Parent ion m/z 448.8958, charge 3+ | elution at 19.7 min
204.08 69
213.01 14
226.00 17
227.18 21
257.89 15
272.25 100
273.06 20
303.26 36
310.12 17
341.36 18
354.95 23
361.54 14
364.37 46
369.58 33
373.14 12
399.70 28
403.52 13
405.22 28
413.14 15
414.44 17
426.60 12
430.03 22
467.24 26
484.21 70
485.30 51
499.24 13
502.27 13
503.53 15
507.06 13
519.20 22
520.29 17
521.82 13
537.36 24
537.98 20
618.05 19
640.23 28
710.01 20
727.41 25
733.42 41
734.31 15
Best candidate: RDPDKDVDTVGK (0.99)
Mods: none; Formula: C55H93N17O22; Calculated mass: 1343.6681 Da; Error: -1.9 ppm; Species: Arabidopsis thaliana
Matched peaks: y2 (204.08), b2 (272.25), y3 (303.26), b6²⁺ (364.37), b4-NH3 (467.24), b4 (484.21), y5-NH3 (502.27), y5 (519.20), b9²⁺ (521.82), y10²⁺ (537.36), b6 (727.41), y7 (733.42), y7 13C (734.31)

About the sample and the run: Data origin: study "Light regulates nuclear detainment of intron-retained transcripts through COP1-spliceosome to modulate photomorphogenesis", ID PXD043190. Species: Arabidopsis thaliana. The sample: genotype: DCS5 overexpression (YFP tag); treatment: immunoprecipitation bait DCS5 (YFP tag). The peptides come from proteins digested with trypsin. Fragment spectra were generated by HCD and measured on Orbitrap Fusion. The fragment scans are low resolution (about ±0.5 m/z).